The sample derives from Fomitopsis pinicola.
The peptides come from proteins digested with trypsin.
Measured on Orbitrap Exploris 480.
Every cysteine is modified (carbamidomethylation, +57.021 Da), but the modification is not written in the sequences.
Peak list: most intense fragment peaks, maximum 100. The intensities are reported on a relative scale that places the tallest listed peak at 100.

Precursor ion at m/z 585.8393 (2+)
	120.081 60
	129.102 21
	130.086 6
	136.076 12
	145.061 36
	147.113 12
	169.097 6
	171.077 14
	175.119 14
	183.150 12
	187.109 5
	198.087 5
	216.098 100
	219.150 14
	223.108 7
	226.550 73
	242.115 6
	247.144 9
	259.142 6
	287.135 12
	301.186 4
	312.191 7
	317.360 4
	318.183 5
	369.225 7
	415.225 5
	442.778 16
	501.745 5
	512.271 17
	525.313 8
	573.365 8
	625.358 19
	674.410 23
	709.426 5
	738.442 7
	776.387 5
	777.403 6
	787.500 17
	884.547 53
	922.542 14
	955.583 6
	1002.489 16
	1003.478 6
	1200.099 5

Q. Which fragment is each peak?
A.
m/z 147.113: y1
m/z 573.365: y5
m/z 674.410: y6
m/z 787.500: y7
m/z 884.547: y8
m/z 442.778: y8 2+
m/z 955.583: y9
m/z 145.061: b2
m/z 216.098: b3
m/z 287.135: b4
m/z 129.102: y1-H2O
m/z 130.086: y1-NH3
m/z 198.087: b3-H2O
m/z 259.142: a4
m/z 169.097: internal AP
m/z 312.191: internal PLT
m/z 512.271: internal PLTAE
m/z 625.358: internal PLTAEL

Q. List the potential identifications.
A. SGAAPLTAELIK (0.99)

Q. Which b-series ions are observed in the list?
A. b2, b3 and b4.

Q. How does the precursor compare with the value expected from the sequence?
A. The calculated m/z comes out at 585.8401, for an error of -1.3 ppm.